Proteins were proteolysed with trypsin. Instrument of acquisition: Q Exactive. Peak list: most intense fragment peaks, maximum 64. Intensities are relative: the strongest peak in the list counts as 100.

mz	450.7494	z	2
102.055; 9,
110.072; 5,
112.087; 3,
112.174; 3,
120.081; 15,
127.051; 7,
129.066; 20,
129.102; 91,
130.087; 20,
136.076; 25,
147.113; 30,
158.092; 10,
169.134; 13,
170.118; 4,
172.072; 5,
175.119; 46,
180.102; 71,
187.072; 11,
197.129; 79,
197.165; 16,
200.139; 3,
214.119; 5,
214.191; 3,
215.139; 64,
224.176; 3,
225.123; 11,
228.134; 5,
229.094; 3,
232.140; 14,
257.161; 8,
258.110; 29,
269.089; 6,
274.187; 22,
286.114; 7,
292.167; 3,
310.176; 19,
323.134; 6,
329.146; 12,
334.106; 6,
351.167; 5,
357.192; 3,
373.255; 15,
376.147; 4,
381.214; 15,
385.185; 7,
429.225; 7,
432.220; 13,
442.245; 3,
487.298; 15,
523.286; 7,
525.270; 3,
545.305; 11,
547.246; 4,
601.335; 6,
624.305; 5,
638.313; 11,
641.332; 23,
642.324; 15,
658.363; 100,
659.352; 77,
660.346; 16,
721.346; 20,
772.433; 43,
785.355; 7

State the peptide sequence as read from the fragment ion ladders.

The 2+ precursor ion, m/z 450.7494, has neutral mass 899.484 Da.

For the y series, read from the C-terminus and start from water plus a proton (19.018):
y1 175.119: +156.101 = R
y2 274.187: +99.068 = V
y3 373.255: +99.068 = V
y4 487.298: +114.043 = N
y5 601.335: +114.037 = N
y6 658.363: +57.028 = G
From the final y ion to the full peptide (MH+): 242.13 = a gap that could be E + L/I, or K + N

Putting the steps together: [gap 242.13]GNNVVR. This is not a full sequence.

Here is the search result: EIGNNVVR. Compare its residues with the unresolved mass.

242.13 = EI (calculated 242.127)
Total: 899.482 Da calculated, 899.484 Da from the precursor.

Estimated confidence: almost certain
Peak assignments:
a1+: 102.055
Imm-R-NH3: 112.087
y1-NH3+: 158.092
y1+: 175.119
a2+: 215.139
b2-H2O+: 225.123
y2-NH3+: 257.161
y2+: 274.187
GNN internal: 286.114
y3+: 373.255
GNNV internal: 385.185
y4+: 487.298
y5+: 601.335
y6-NH3+: 641.332
y6+: 658.363